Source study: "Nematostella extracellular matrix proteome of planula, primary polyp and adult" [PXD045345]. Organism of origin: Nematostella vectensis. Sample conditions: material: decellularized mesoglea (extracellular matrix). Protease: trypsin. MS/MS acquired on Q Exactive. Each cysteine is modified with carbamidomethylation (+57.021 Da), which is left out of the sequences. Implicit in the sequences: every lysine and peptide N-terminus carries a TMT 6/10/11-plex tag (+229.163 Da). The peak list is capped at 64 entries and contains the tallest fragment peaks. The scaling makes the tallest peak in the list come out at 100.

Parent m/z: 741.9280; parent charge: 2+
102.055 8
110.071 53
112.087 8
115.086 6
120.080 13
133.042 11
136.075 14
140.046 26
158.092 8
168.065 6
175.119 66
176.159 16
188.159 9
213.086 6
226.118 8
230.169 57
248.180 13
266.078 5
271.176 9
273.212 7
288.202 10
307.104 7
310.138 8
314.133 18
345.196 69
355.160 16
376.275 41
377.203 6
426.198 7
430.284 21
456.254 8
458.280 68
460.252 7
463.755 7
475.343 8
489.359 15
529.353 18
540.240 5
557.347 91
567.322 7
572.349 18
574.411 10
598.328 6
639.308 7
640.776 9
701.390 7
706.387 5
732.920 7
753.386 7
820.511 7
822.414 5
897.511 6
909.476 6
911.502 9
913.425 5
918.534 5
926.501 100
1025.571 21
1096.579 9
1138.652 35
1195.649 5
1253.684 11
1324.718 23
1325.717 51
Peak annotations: 102.055 Imm-E, 112.087 Imm-R-NH3, 158.092 y1-NH3, 175.119 y1, 226.118 int. PQ, 230.169 whole tag, 271.176 y2-NH3, 288.202 y2, 345.196 b1, 355.160 int. PQE, 426.198 int. PQEA, 430.284 a2, 458.280 b2, 463.755 y8²⁺, 529.353 a3, 540.240 int. PQEAN, 557.347 b3, 572.349 y5, 639.308 int. PQEANV, 701.390 y6, 732.920 parent-H2O²⁺, 909.476 y8-NH3, 911.502 b6, 926.501 y8, 1025.571 y9, 1096.579 b8, 1138.652 y10, 1195.649 b9
Best hit: N(+0.98)LVPQEANVLR - 0.99
Mods: deamidation on N1
Chemical formula: C62[13C]4H112N17[15N]O20
Calculated mass: 1481.8405 Da
Intensity explained: 60%
Cleavages seen: 8 of 10
Precursor neutral mass: 1481.841 Da
Order not fixed by the main ion series: P4-Q5, A7-N8